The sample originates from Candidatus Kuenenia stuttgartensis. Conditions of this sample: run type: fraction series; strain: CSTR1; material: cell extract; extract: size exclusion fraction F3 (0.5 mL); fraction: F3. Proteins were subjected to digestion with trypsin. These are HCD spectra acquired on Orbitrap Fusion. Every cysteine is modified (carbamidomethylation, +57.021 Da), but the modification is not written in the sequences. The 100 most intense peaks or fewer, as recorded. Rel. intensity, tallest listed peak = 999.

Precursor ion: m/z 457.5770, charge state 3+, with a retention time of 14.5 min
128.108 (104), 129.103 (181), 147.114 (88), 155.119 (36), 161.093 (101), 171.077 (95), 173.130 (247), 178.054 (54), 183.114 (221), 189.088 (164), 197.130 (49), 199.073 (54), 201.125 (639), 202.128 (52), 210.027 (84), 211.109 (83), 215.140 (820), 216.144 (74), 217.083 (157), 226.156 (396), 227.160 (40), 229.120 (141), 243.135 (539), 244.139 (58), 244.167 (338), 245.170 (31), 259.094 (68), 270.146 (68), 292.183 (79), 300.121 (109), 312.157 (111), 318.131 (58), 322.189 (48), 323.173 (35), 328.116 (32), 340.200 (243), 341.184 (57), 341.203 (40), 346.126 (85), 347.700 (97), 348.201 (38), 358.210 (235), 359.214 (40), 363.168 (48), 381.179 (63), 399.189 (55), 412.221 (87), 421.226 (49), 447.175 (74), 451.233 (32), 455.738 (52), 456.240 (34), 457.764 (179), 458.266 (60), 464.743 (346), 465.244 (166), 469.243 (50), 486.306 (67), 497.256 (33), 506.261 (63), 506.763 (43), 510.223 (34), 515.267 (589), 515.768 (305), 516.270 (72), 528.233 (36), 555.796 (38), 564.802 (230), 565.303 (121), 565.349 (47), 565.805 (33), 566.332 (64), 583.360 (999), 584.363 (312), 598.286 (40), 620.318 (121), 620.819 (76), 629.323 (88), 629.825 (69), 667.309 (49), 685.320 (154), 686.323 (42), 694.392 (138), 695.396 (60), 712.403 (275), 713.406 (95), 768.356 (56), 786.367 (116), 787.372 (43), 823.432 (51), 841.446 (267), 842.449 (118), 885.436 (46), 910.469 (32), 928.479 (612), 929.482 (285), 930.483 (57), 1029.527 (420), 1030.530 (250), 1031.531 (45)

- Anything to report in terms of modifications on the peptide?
  Negative.

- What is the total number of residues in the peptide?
  12 amino acid residues.

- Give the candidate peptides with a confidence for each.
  {"IEVTSEEPKNPK": "99%"}

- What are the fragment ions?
  y1-H2O (129.103), y1 (147.114), internal-TS-CO (161.093), internal-TS-H2O (171.077), internal-VT-CO (173.130), internal-VT-H2O (183.114), internal-TS (189.088), internal-SE-H2O (199.073), internal-VT (201.125), internal-VT iso1 (202.128), internal-EV-H2O (211.109), a2 (215.140), a2 iso1 (216.144), internal-SE (217.083), y2-H2O (226.156), y2-H2O iso1 (227.160), internal-EV (229.120), b2 (243.135), b2 iso1 (244.139), y2 (244.167), y2 iso1 (245.170), internal-EE (259.094), y5²⁺ (292.183), internal-TSE-H2O (300.121), internal-TSE (318.131), internal-SEE-H2O (328.116), y3-H2O (340.200), y3-NH3 (341.184), y3-H2O iso1 (341.203), internal-SEE (346.126), y6-H2O²⁺ (347.700), y6-H2O²⁺ iso1 (348.201), y3 (358.210), y3 iso1 (359.214), y7-H2O²⁺ (412.221), y7²⁺ (421.226), internal-TSEE (447.175), y8-H2O²⁺ (455.738), y8-H2O²⁺ iso1 (456.240), y8²⁺ (464.743), y8²⁺ iso1 (465.244), internal-EPKN (469.243), y4 (486.306), y9-H2O²⁺ (506.261), y9-H2O²⁺ iso1 (506.763), y9²⁺ (515.267), y9²⁺ iso1 (515.768), y9²⁺ iso2 (516.270), y10-H2O²⁺ (555.796), y10²⁺ (564.802), y10²⁺ iso1 (565.303), y10²⁺ iso2 (565.805), y5-NH3 (566.332), y5 (583.360), y5 iso1 (584.363), y11-H2O²⁺ (620.318), y11-H2O²⁺ iso1 (620.819), y11²⁺ (629.323), y11²⁺ iso1 (629.825), y6-H2O (694.392), y6-H2O iso1 (695.396), y6 (712.403), y6 iso1 (713.406), y7-H2O (823.432), y7 (841.446), y7 iso1 (842.449), y8-H2O (910.469), y8 (928.479), y8 iso1 (929.482), y8 iso2 (930.483), y9 (1029.527), y9 iso1 (1030.530), y9 iso2 (1031.531)

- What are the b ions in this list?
  b2.